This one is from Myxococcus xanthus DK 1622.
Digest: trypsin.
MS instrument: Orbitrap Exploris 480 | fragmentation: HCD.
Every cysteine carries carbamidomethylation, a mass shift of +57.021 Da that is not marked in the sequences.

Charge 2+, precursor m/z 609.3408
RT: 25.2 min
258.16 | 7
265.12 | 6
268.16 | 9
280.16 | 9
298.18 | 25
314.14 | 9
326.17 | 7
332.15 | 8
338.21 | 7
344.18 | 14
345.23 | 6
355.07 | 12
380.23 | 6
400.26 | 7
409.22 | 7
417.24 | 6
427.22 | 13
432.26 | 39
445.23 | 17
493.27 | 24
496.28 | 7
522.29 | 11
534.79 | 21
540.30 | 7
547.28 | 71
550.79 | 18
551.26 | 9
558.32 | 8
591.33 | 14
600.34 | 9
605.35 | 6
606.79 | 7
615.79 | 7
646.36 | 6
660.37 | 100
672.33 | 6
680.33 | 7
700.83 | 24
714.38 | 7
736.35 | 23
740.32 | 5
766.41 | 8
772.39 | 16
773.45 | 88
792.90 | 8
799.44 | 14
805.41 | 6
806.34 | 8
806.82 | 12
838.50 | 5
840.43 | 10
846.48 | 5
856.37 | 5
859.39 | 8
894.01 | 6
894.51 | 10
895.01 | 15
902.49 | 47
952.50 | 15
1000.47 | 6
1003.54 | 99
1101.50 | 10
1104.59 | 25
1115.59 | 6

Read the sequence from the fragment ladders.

Charge 2+ and m/z 609.3408 put the neutral mass of the precursor at 1216.667 Da.

y-ion series, C-terminus onward, starting at 19.018 (water plus a proton):
y 345.23: +326.21 = a stretch of undetermined residues
y 432.26: +87.03 = S
y 547.28: +115.02 = D
y 660.37: +113.09 = L/I
y 773.45: +113.08 = L/I
y 902.49: +129.04 = E
y 1003.54: +101.05 = T
y 1104.59: +101.05 = T
From the final y ion to the full peptide (MH+): 113.08 = L/I

The b ions, taken from the N-terminus, build up from a proton (1.007):
b 445.23: +444.22 = a stretch of undetermined residues
b 558.32: +113.09 = L/I

From these steps alone: LTTELLDS{326.21}. Each L may be isoleucine.

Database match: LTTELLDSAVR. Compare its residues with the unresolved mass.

AVR weighs 326.207, for the gap of 326.21.
The peptide's calculated mass is 1216.666 Da.

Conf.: 99%
Peak assignments: 298.18 (b3-H2O) | 314.14 (internal-TTE-H2O) | 326.17 (internal-TEL-H2O) | 332.15 (internal-TTE) | 344.18 (internal-TEL) | 345.23 (y3) | 417.24 (a4) | 427.22 (b4-H2O) | 432.26 (y4) | 445.23 (b4) | 493.27 (y9-H2O++) | 540.30 (b5-H2O) | 547.28 (y5) | 558.32 (b5) | 600.34 (p-H2O++) | 660.37 (y6) | 773.45 (y7) | 902.49 (y8) | 1003.54 (y9) | 1104.59 (y10)